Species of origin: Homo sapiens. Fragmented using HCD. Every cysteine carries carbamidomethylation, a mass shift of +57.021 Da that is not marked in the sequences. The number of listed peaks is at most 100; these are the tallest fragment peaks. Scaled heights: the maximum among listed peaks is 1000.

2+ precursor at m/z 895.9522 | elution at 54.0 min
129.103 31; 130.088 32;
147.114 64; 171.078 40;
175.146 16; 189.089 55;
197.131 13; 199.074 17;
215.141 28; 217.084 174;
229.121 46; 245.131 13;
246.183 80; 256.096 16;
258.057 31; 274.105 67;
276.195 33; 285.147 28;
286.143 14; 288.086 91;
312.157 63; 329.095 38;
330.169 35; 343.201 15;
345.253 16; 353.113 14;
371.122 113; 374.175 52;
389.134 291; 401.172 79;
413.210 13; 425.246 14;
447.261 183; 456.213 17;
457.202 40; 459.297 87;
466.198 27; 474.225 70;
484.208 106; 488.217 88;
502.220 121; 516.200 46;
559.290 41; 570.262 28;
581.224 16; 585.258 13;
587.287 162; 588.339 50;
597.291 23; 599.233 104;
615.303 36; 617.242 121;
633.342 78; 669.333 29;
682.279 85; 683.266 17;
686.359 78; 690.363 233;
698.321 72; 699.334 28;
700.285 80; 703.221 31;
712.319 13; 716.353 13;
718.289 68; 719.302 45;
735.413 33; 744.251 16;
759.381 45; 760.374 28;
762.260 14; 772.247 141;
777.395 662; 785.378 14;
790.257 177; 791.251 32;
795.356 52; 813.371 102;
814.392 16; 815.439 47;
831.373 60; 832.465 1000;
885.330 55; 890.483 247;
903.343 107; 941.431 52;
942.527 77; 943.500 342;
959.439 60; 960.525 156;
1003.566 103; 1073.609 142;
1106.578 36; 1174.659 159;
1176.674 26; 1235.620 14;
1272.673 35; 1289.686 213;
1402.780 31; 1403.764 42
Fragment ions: 129.103 y(1)-H2O, 130.088 y(1)-NH3, 147.114 y(1), 189.089 a(2), 197.131 internal-TL-H2O, 199.074 b(2)-H2O, 215.141 internal-TL, 217.084 b(2), 229.121 internal-DL, 245.131 internal-PF, 246.183 y(2), 256.096 b(3)-H2O, 274.105 b(3), 286.143 internal-GDL, 288.086 internal-DGD, 312.157 internal-LDT-H2O, 330.169 internal-LDT, 343.201 internal-TLQ, 345.253 y(3), 371.122 b(4)-H2O, 374.175 internal-PFE, 389.134 b(4), 401.172 internal-DGDL, 459.297 y(4), 474.225 a(5), 484.208 b(5)-H2O, 488.217 internal-PFEN, 502.220 b(5), 587.287 internal-PFENV, 588.339 y(5), 599.233 b(6)-H2O, 617.242 b(6), 686.359 internal-PFENVV, 700.285 b(7)-H2O, 718.289 b(7), 735.413 y(6), 813.371 b(8)-H2O, 815.439 y(7)-NH3, 832.465 y(7), 941.431 b(9)-H2O, 943.500 y(8)-NH3, 959.439 b(9), 960.525 y(8), 1073.609 y(9), 1174.659 y(10), 1289.686 y(11), 1402.780 y(12)
Top hit: TDGDLDTLQPFENVVK (0.99)
Modified residues: none
Elemental formula: C78H123N19O29
Precursor error: +9.2 ppm
Source protein: Retroviral-like aspartic protease 1 (ASPRV1, Q53RT3)
Position in protein: 229-244
Protein's organism: Homo sapiens
Observed mass: 1789.890 Da